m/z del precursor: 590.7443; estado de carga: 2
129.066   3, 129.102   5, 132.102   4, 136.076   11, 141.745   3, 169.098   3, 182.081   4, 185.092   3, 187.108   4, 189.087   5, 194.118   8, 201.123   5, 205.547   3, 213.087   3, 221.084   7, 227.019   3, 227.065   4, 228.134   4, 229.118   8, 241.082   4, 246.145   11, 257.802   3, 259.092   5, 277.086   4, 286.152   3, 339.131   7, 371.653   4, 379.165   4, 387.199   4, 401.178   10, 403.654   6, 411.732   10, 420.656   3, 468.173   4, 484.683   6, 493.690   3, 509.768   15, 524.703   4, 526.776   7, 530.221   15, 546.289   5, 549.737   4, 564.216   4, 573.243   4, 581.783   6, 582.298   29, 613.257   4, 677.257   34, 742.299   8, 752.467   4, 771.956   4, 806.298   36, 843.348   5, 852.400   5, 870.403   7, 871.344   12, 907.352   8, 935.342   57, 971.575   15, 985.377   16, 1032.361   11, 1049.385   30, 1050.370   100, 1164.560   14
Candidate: REDEM[+15.9949]EENL - 0.99
Modifications: oxidation on M5; Chemical formula: C45H73N13O22S; Mass error: +2.3 ppm; Matched intensity: 42%; Protein match: Synaptosomal-associated protein 23 (SNAP23, O00161)
Identified fragments:
129.066   3 (?), 129.102   5 (?), 132.102   4 (y1), 136.076   11 (?), 141.745   3 (?), 169.098   3 (?), 182.081   4 (?), 185.092   3 (?), 187.108   4 (?), 189.087   5 (?), 194.118   8 (?), 201.123   5 (?), 205.547   3 (?), 213.087   3 (?), 221.084   7 (?), 227.019   3 (?), 227.065   4 (?), 228.134   4 (y2-H2O), 229.118   8 (y2-NH3), 241.082   4 (?), 246.145   11 (y2), 257.802   3 (?), 259.092   5 (?), 277.086   4 (?), 286.152   3 (b2), 339.131   7 (b5 2+), 371.653   4 (?), 379.165   4 (?), 387.199   4 (?), 401.178   10 (b3), 403.654   6 (b6 2+), 411.732   10 (?), 420.656   3 (?), 468.173   4 (b7 2+), 484.683   6 (?), 493.690   3 (?), 509.768   15 (?), 524.703   4 (?), 526.776   7 (?), 530.221   15 (b4), 546.289   5 (?), 549.737   4 (?), 564.216   4 (?), 573.243   4 (?), 581.783   6 (?), 582.298   29 (?), 613.257   4 (b5-CH4SO), 677.257   34 (b5), 742.299   8 (b6-CH4SO), 752.467   4 (?), 771.956   4 (?), 806.298   36 (b6), 843.348   5 (?), 852.400   5 (?), 870.403   7 (?), 871.344   12 (b7-CH4SO), 907.352   8 (a7), 935.342   57 (b7), 971.575   15 (?), 985.377   16 (?), 1032.361   11 (b8-NH3), 1049.385   30 (b8), 1050.370   100 (?), 1164.560   14 (?)

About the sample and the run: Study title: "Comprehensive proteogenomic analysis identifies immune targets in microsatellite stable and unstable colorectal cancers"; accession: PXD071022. The biological material was derived from Homo sapiens. Frozen tumour tissue was homogenised and lysed in CHAPS. MHC I complexes were immunoprecipitated with W6/32, eluted with acid and peptides desalted on C18 stage tips. Runs used a nanoLC Aurora 25 cm C18 column with a 106 min gradient on an Orbitrap Ascend in DDA mode. Recorded for this sample: material: primary tumor tissue (colon); clinical group: colorectal adenocarcinoma; extract: HLA class I peptides (W6/32 immunoprecipitation). Digestion enzyme: none used. For these measurements the instrument was Orbitrap Ascend.